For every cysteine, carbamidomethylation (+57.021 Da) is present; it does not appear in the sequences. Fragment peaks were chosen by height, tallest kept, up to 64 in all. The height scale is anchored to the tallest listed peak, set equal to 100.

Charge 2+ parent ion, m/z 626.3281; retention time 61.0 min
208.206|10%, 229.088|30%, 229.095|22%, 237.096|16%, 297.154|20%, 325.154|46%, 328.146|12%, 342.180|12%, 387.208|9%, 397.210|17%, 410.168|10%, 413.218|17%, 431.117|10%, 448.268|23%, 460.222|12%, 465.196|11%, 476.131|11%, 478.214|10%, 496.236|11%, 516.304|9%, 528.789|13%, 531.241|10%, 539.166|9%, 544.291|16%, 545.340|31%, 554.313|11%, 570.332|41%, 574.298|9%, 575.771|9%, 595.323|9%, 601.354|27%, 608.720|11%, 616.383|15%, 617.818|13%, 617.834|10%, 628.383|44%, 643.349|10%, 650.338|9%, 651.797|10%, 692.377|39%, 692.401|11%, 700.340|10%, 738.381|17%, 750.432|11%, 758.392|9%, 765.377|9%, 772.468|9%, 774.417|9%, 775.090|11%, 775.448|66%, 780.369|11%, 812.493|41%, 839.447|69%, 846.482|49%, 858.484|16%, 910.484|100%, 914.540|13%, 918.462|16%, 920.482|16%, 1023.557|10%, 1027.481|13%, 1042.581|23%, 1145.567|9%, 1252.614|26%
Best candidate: NNIAFM[Oxidation]GTLVR (99%)
Chemical formula: C54H90N16O16S
Theoretical neutral mass: 1250.6441 Da
Mass error: -2.0 ppm
Bonds covered: 5 of 10
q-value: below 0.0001
Protein: Calcium-transporting ATPase 1 (pmr1, O59868)
Residues: 193-203
Observed mass: 1250.642 Da
Stretches of unproven order: G7-R11
Fragment ions:
208.206|10% ?, 229.088|30% ?, 229.095|22% b2, 237.096|16% ?, 297.154|20% ?, 325.154|46% b3-NH3, 328.146|12% ?, 342.180|12% b3, 387.208|9% ?, 397.210|17% ?, 410.168|10% ?, 413.218|17% b4, 431.117|10% ?, 448.268|23% ?, 460.222|12% ?, 465.196|11% ?, 476.131|11% ?, 478.214|10% ?, 496.236|11% ?, 516.304|9% ?, 528.789|13% ?, 531.241|10% ?, 539.166|9% ?, 544.291|16% ?, 545.340|31% y5, 554.313|11% ?, 570.332|41% ?, 574.298|9% ?, 575.771|9% ?, 595.323|9% ?, 601.354|27% ?, 608.720|11% ?, 616.383|15% ?, 617.818|13% p-NH3 2+, 617.834|10% ?, 628.383|44% y6-CH4SO, 643.349|10% ?, 650.338|9% ?, 651.797|10% ?, 692.377|39% y6, 692.401|11% ?, 700.340|10% b7-CH4SO, 738.381|17% ?, 750.432|11% ?, 758.392|9% ?, 765.377|9% ?, 772.468|9% ?, 774.417|9% ?, 775.090|11% ?, 775.448|66% y7-CH4SO, 780.369|11% ?, 812.493|41% ?, 839.447|69% y7, 846.482|49% y8-CH4SO, 858.484|16% ?, 910.484|100% y8, 914.540|13% ?, 918.462|16% ?, 920.482|16% ?, 1023.557|10% y9, 1027.481|13% ?, 1042.581|23% ?, 1145.567|9% ?, 1252.614|26% ?

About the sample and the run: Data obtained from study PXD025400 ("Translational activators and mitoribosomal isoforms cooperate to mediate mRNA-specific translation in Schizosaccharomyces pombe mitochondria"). The sample derives from Schizosaccharomyces pombe 927. Conditions of this sample: material: mitochondria; extract: anti-cMyc immunoprecipitate. The proteins had been digested by trypsin. Data acquired on timsTOF Pro.